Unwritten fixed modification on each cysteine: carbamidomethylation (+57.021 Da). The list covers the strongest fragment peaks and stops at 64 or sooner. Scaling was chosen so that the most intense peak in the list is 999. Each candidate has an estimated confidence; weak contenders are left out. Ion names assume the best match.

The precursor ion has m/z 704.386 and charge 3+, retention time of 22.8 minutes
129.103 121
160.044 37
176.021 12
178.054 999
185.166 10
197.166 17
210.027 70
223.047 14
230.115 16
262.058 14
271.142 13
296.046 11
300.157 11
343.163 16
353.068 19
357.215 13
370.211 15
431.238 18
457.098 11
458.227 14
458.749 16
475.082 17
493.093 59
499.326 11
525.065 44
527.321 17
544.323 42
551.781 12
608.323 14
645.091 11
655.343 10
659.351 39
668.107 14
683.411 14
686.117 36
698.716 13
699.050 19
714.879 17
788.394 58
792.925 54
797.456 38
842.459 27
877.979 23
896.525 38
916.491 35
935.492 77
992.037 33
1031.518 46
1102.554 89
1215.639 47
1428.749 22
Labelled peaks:
y4 431.24
y5 544.32
y6 659.35
y7 788.39
y8 916.49
y8^2 458.75
y9 1031.52
y10 1102.55
y10^2 551.78
y11 1215.64
y11^2 608.32
y13 1428.75
y13^2 714.88
y15^2 792.93
y16^2 842.46
y17^2 877.98
y18^2 935.49
y19^2 992.04
b3 357.22
b5 527.32
b7 683.41
b8 797.46
b9 896.53
a5 499.33
precursor-NH3^3 698.72
internal GVN 271.14
internal IDA 300.16
internal DAVG 343.16
internal VGVN 370.21
precursor-NH3^3 iso1 699.05
Candidate: KIDAVGVNVIADKEDIANAR
Confidence in the match: 0.99
Mods: none | Molecular formula: C90H155N27O31 | Explained intensity: 36% | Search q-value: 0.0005 | Species: Kuenenia stuttgartiensis | Observed mass: 2110.136 Da | Order not shown by the fragments: G6-V7, A17-R20

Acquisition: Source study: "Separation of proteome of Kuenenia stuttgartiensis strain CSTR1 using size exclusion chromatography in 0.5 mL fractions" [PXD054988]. The biological source of the sample is Candidatus Kuenenia stuttgartensis. Conditions of this sample: run type: fraction series; strain: CSTR1; material: cell extract; extract: size exclusion fraction F17 (0.5 mL); fraction: F17. The enzyme used for digestion was trypsin. Spectra were recorded on Orbitrap Fusion using HCD fragmentation.